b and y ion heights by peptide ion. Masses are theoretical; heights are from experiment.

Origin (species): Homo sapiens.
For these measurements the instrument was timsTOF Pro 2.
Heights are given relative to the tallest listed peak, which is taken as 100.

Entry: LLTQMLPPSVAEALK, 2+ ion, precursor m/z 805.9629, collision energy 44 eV
227.175	48	b2
331.234	46	y3
456.282	12	b4
460.277	32	y4
587.322	45	b5
700.406	29	b6
717.414	40	y7
797.459	51	b7
814.467	48	y8
894.512	38	b8
911.520	100	y9
1024.604	49	y10
1151.649	28	b11
1155.644	34	y11
1283.703	44	y12
1384.750	19	y13

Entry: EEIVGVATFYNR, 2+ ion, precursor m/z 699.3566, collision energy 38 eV
259.092	79	b2
372.177	94	b3
452.225	43	y3
471.245	80	b4
528.266	53	b5
599.294	41	y4
700.341	19	y5
771.378	73	y6
870.447	37	y7
927.468	65	y8
1026.537	100	y9
1109.551	19	b10
1139.621	51	y10

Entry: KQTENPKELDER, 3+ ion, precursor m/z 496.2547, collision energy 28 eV
304.162	59	y2
358.208	41	b3
419.188	60	y3
443.735	54	y7(2+)
478.246	66	b8(2+)
532.273	58	y4
592.301	36	b10(2+)
601.294	34	b5
615.802	88	y10(2+)
661.315	100	y5
679.831	47	y11(2+)
789.410	46	y6
886.463	44	y7
955.484	33	b8
1068.568	8	b9

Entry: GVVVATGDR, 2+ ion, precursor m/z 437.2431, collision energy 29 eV
256.166	17	b3
347.167	17	y3
426.271	12	b5
448.215	35	y4
519.252	100	y5
618.321	67	y6
717.389	47	y7

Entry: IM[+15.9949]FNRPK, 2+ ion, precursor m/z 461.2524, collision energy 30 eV
408.195	31	b3
514.310	27	y4
661.378	100	y5
678.339	20	b5
808.413	22	y6

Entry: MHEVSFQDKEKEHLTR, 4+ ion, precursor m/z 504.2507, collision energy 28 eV
269.107	52	b2
276.167	70	y2
292.628	65	b5(2+)
389.251	74	y3
398.149	41	b3
497.218	51	b4
520.796	100	y8(2+)
526.310	59	y4
578.309	64	y9(2+)
584.250	71	b5
616.274	73	b10(2+)
642.339	51	y10(2+)
655.352	66	y5
731.318	58	b6
759.389	56	y12(2+)
783.447	23	y6
808.923	58	y13(2+)
912.490	57	y7
1040.585	62	y8
1155.612	21	y9

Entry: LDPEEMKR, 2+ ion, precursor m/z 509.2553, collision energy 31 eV
303.214	15	y2
434.254	23	y3
563.297	39	y4
692.340	35	y5
715.297	5	b6
789.392	100	y6
904.419	5	y7

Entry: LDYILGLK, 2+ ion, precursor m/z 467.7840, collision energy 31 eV
229.118	15	b2
260.197	13	y2
317.218	19	y3
392.182	25	b3
430.302	47	y4
505.266	24	b4
543.386	46	y5
675.371	18	b6
706.450	100	y6
821.477	72	y7